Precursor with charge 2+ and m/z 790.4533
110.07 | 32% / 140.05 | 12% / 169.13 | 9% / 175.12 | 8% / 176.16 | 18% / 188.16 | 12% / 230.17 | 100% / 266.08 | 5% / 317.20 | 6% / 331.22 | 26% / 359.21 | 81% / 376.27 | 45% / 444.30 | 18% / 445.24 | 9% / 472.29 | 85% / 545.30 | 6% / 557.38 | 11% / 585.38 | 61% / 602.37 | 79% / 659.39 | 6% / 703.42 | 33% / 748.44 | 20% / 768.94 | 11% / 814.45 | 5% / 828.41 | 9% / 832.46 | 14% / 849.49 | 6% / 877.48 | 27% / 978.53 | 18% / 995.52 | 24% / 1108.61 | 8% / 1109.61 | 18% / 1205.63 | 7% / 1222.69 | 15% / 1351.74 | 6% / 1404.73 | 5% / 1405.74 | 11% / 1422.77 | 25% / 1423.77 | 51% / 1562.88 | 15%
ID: [TMT6plex]-ELIYETPEK[TMT6plex] (confident, 99%)
Molecular formula: C67[13C]8H120N12[15N]2O22 | Theoretical neutral mass: 1578.8911 Da | Error: +0.6 ppm | Bonds covered: 7 of 8 | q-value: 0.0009 | Protein match: Pentacotripeptide-repeat region of PRORP domain-containing protein (NEMVEDRAFT_v1g80977, A7RGN6) | Position in protein: 31-39 | Species: Nematostella vectensis | Neutral mass: 1578.892 Da
Fragment ions:
110.07 | 32% [?] / 140.05 | 12% [?] / 169.13 | 9% [?] / 175.12 | 8% [?] / 176.16 | 18% [?] / 188.16 | 12% [?] / 230.17 | 100% [whole tag] / 266.08 | 5% [?] / 317.20 | 6% [?] / 331.22 | 26% [a1] / 359.21 | 81% [b1] / 376.27 | 45% [y1] / 444.30 | 18% [a2] / 445.24 | 9% [?] / 472.29 | 85% [b2] / 545.30 | 6% [?] / 557.38 | 11% [a3] / 585.38 | 61% [b3] / 602.37 | 79% [y3] / 659.39 | 6% [?] / 703.42 | 33% [y4] / 748.44 | 20% [b4] / 768.94 | 11% [?] / 814.45 | 5% [y5-H2O] / 828.41 | 9% [?] / 832.46 | 14% [y5] / 849.49 | 6% [a5] / 877.48 | 27% [b5] / 978.53 | 18% [b6] / 995.52 | 24% [y6] / 1108.61 | 8% [y7] / 1109.61 | 18% [?] / 1205.63 | 7% [?] / 1222.69 | 15% [?] / 1351.74 | 6% [?] / 1404.73 | 5% [?] / 1405.74 | 11% [?] / 1422.77 | 25% [?] / 1423.77 | 51% [?] / 1562.88 | 15% [?]

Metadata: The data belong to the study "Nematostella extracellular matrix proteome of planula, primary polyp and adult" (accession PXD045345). The origin of the sample is Nematostella vectensis. Sample details: material: decellularized mesoglea (extracellular matrix). Protease used: trypsin. Measurements were performed with Q Exactive as the instrument.